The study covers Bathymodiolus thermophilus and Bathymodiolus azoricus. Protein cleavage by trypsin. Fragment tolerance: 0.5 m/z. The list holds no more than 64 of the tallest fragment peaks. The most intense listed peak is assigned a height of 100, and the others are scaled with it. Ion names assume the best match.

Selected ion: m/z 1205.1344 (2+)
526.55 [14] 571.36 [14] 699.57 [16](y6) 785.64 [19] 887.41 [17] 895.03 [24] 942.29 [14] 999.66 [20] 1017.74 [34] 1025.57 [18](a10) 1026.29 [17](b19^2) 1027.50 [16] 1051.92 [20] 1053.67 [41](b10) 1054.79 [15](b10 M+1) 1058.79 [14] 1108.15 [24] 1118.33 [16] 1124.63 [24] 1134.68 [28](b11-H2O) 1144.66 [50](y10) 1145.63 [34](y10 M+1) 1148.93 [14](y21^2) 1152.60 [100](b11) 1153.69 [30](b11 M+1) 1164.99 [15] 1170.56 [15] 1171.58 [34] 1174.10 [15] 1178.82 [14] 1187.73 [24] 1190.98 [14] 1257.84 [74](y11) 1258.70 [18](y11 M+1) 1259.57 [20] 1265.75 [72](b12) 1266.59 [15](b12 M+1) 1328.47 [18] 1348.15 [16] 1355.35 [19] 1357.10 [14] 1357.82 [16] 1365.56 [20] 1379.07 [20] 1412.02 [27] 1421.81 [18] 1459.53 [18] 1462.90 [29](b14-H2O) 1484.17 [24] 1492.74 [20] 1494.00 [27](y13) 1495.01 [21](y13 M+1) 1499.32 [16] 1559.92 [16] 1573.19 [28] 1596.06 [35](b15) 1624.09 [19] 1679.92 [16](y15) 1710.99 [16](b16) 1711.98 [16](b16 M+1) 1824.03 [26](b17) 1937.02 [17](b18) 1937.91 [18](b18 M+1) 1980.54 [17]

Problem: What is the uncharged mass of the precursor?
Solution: Neutral mass: 2408.254 Da; formula: (m/z − 1.00728) × 2.

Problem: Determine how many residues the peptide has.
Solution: Number of residues: 22.

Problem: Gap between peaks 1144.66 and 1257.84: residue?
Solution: Gap 113.18: leucine or isoleucine (L/I), residue mass 113.08.

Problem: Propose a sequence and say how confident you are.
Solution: LGIESETGEHVLTNDDILNVIK (confidence 0.99)